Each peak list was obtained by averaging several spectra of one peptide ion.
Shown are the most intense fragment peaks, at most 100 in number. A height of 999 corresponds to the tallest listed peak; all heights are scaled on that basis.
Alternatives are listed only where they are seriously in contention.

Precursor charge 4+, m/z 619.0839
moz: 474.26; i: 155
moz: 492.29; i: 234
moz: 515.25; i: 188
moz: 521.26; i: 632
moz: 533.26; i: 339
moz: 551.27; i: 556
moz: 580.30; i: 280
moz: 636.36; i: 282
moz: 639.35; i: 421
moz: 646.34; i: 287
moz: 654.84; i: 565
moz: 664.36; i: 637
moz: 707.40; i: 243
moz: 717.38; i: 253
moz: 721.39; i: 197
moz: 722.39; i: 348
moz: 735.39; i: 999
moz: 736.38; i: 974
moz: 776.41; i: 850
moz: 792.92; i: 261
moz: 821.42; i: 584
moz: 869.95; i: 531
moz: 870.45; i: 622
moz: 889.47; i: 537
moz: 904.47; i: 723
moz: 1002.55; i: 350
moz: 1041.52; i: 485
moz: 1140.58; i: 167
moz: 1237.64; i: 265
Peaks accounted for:
| m/z | ion |
|---|---|
| 492.29 | y4+ |
| 639.35 | y5+ +F |
| 776.41 | y6+ +H |
| 904.47 | y7+ +Q |
| 1041.52 | y8+ +H |
| 521.26 | y8++ |
| 1140.58 | y9+ +V |
| 1237.64 | y10+ +P |
| 654.84 | y11++ +A |
| 736.38 | y12++ +Y |
| 792.92 | y13++ +L |
| 821.42 | y14++ +G |
| 869.95 | y15++ +P |
| 580.30 | y15+++ |
| 551.27 | b5+ |
| 664.36 | b6+ +I |
| 735.39 | b7+ +A |
| 889.47 | b9+ +PG |
| 1002.55 | b10+ +L |
| 533.26 | b5-H2O+ |
| 646.34 | b6-H2O+ |
| 717.38 | b7-H2O+ |
| 636.36 | a6+ |
| 707.40 | a7+ |
| 870.45 | y15++ isotope |
Rank 1: KYGTTIAPGLYAPVHQHFFVAR, high
Monoisotopic mass: 2472.3066 Da | Intensity explained: 93%

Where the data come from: Organism of origin: Zea mays. Fragmentation mode: CID.